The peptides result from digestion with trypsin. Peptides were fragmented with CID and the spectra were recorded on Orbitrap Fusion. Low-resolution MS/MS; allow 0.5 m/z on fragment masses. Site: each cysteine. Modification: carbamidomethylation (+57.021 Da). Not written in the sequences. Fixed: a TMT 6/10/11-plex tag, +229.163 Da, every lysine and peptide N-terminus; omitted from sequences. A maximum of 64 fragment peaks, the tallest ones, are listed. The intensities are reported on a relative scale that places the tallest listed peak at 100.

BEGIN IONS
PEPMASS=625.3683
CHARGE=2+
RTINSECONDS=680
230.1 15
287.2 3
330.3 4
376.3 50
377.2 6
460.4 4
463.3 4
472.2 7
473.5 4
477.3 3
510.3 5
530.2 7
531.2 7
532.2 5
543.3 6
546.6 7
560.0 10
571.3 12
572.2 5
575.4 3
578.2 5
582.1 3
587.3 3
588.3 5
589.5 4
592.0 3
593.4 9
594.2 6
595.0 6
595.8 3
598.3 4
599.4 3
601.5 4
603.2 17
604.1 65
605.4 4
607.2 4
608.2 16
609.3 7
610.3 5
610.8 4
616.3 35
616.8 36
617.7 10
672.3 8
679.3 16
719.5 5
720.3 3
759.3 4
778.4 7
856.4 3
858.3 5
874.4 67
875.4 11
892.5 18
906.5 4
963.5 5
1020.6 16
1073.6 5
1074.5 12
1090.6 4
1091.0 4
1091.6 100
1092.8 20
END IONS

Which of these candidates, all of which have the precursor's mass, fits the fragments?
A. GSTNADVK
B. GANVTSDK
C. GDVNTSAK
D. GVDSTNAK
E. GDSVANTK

GANVTSDK, candidate B.

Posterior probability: 0.99
Annotated peaks:
b7+: 874.4
y1+: 376.3
prec-H2O++: 616.3
y6+: 892.5
y4+: 679.3
b4+: 571.3
b5+: 672.3
b3+: 472.2
y5+: 778.4
a4+: 543.3
y1+ isotope: 377.2
y3+: 578.2
b4+ isotope: 572.2
y7+: 963.5
a2+: 330.3
b6+: 759.3
b7-H2O+: 856.4
b1+: 287.2